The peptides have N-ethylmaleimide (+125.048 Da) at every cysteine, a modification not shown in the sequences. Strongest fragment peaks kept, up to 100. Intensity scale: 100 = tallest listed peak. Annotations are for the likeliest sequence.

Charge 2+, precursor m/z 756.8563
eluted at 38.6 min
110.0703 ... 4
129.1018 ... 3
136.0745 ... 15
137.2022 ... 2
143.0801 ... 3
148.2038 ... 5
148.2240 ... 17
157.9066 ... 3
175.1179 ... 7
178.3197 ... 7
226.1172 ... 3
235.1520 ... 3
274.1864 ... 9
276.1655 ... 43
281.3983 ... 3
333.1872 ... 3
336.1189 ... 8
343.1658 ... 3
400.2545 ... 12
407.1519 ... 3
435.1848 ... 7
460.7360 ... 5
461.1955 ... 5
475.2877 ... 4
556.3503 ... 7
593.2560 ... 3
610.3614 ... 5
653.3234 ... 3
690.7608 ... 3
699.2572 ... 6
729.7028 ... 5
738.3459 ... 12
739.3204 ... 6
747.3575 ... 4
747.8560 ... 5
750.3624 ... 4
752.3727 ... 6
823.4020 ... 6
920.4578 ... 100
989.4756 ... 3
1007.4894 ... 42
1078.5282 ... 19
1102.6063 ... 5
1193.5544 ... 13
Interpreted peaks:
129.1018  a2
136.0745  imm. Y
175.1179  y1
333.1872  y3
336.1189  int. GYD
435.1848  b4
460.7360  y9++
593.2560  b6
747.8560  parent-H2O++
752.3727  y7
823.4020  y8
920.4578  y9
989.4756  y10-H2O
1007.4894  y10
1078.5282  y11
1193.5544  y12
Leading candidate: VGYDASPASGQFASR
Assignment confidence: 99%
Molecular formula: C65H97N19O23
Monoisotopic mass: 1511.7005 Da
Share of listed intensity explained: 57%
Precursor neutral mass: 1511.698 Da
Order not fixed by the main ion series: V1-Y3, S9-F12, A13-S14

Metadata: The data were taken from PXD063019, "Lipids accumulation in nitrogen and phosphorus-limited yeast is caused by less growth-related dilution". The study covers Yarrowia lipolytica and Rhodotorula toruloides. The sample: strain: IFO0880; material: cells; method: label-free data-dependent acquisition, Orbitrap Fusion Lumos. Cleaved with trypsin. Spectra were acquired by HCD fragmentation.